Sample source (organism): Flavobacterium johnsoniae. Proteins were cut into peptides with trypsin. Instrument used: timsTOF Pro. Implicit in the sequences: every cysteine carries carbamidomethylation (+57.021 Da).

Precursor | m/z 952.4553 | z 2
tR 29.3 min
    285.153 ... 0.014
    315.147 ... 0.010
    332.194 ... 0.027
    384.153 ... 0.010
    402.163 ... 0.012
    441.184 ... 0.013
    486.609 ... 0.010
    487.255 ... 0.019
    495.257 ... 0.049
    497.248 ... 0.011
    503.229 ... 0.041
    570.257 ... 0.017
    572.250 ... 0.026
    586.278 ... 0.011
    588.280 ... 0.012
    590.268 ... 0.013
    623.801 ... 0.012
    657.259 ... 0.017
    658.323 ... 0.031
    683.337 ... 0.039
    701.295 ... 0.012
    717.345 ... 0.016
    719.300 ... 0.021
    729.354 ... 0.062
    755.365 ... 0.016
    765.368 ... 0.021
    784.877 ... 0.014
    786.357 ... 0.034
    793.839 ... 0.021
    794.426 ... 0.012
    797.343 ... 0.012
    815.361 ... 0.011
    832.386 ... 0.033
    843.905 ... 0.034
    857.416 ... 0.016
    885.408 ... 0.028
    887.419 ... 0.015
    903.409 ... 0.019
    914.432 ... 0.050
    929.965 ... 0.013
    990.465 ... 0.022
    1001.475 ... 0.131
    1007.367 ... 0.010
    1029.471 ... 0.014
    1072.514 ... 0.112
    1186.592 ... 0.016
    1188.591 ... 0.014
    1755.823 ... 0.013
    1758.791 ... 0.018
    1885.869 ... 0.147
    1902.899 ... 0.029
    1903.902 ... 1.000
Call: MSVGQSELASGQAYYNAK
P(correct): 0.99
Other contenders: nothing close
Precursor error: +9.4 ppm | Cleavages seen: 12 of 17 | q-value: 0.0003 | Order not shown by the fragments: M1-G4, N16-K18
Identified fragments: 332.194 -> y3, 402.163 -> internal-GQSE, 495.257 -> y4, 503.229 -> b5, 572.250 -> b6-H2O, 590.268 -> b6, 658.323 -> y5, 701.295 -> b7-H2O, 719.300 -> b7, 729.354 -> y6, 765.368 -> y14²⁺, 784.877 -> y15-H2O²⁺, 815.361 -> b8-NH3, 832.386 -> b8, 857.416 -> y7, 885.408 -> b9-H2O, 903.409 -> b9, 914.432 -> y8, 990.465 -> b10, 1001.475 -> y9, 1029.471 -> b11-H2O, 1072.514 -> y10, 1755.823 -> y17-NH3